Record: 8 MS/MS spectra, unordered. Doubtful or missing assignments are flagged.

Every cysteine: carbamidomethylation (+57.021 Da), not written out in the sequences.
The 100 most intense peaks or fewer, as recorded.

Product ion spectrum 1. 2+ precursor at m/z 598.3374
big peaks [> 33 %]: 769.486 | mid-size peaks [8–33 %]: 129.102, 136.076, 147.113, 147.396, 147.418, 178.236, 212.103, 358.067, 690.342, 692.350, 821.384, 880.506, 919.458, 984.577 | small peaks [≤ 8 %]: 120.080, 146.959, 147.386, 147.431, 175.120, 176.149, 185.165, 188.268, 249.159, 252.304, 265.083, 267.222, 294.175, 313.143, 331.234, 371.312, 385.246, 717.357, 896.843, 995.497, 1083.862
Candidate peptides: {"NPSQPVIELAK": "70%"}
Labelled peaks: y1+ at 147.113, y3+ at 331.234, y7+ at 769.486, y7++ at 385.246, y9+ at 984.577, b2+ at 212.103, y1-H2O+ at 129.102, y8-NH3+ at 880.506

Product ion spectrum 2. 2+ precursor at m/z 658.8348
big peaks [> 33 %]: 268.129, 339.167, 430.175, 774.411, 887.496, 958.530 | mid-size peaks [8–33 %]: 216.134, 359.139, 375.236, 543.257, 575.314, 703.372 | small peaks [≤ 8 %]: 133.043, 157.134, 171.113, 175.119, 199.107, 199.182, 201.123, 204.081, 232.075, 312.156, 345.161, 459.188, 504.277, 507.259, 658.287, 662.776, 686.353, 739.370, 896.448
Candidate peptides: {"NEWLGPIASSSR": "55%"}
Labelled peaks: y1+ at 175.119, y5+ at 507.259, y8+ at 774.411, y9+ at 887.496, b3+ at 430.175, b4+ at 543.257, int(LG) at 171.113

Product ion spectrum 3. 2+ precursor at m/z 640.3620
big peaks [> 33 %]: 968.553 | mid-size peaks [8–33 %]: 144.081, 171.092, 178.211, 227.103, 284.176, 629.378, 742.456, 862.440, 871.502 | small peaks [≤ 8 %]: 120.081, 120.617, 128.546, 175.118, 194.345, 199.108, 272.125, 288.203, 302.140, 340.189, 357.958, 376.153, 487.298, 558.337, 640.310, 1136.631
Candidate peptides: none found

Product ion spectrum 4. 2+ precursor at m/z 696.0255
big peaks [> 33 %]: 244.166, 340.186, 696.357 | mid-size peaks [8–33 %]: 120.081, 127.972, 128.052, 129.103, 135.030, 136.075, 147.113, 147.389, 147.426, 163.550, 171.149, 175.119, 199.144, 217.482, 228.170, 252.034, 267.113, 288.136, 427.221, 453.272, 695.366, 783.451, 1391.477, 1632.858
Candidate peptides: unassigned

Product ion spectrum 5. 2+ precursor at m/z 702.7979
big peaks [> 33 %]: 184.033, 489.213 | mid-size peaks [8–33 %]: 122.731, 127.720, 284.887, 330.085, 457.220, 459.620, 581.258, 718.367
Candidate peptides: {"AEQSGSYTCM[Oxidation]VR": "50%"}
Labelled peaks: y4+ at 581.258

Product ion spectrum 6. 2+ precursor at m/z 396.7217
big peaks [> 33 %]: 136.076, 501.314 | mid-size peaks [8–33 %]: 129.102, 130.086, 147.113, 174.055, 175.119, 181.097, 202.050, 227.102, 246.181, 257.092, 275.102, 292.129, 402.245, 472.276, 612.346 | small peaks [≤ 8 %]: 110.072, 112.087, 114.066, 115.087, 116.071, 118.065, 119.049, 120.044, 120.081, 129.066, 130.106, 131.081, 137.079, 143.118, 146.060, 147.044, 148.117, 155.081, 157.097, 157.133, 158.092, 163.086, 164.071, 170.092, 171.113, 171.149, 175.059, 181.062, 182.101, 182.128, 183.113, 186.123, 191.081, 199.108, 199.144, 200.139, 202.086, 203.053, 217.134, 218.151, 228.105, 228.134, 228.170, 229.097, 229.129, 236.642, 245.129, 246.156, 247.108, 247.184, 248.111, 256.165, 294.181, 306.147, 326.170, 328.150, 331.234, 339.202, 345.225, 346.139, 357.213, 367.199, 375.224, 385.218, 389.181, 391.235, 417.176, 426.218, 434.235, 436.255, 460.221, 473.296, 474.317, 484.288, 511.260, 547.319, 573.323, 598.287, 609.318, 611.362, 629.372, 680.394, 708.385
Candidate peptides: {"YQVGVAR": "95%"}
Order not shown by the fragments: none
Labelled peaks: y1+ at 175.119, y2+ at 246.156, y3+ at 345.225, y4+ at 402.245, y5+ at 501.314, y6+ at 629.372, b2+ at 292.129, y1-NH3+ at 158.092, y2-NH3+ at 229.129, y4-NH3+ at 385.218, y5-NH3+ at 484.288, y6-NH3+ at 612.346, b2-NH3+ at 275.102, int(VG-CO) at 129.102, int(VA-CO) at 143.118, int(VG) at 157.097, int(VA) at 171.113, int(QV-CO) at 200.139, int(QV) at 228.134, int(VGV) at 256.165, Imm-R-NH3 at 112.087, Imm-Y at 136.076, int(VG-CO) iso1 at 130.106, Imm-Y iso1 at 137.079

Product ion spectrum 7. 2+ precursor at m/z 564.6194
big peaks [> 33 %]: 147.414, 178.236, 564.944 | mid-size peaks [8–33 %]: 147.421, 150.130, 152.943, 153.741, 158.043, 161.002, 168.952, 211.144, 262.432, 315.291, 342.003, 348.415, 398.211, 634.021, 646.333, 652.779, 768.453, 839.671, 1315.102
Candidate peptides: no confident match

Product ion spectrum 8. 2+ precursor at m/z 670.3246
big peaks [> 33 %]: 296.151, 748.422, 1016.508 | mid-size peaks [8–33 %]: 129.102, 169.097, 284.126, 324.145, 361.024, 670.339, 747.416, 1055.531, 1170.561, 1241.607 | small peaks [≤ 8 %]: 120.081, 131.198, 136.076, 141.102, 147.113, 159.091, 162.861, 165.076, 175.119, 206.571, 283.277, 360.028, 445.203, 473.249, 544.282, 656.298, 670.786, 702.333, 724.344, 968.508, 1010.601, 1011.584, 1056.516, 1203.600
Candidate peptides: unidentified

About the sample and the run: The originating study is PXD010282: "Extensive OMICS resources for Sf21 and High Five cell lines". Species listed for the study: Spodoptera frugiperda and Trichoplusia ni. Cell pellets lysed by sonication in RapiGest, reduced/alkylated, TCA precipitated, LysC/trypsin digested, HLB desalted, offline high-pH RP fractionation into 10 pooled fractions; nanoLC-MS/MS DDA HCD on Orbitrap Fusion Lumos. Enzymatic digestion was performed using trypsin. Charge deconvolution was applied to those fragments whose charge was readable.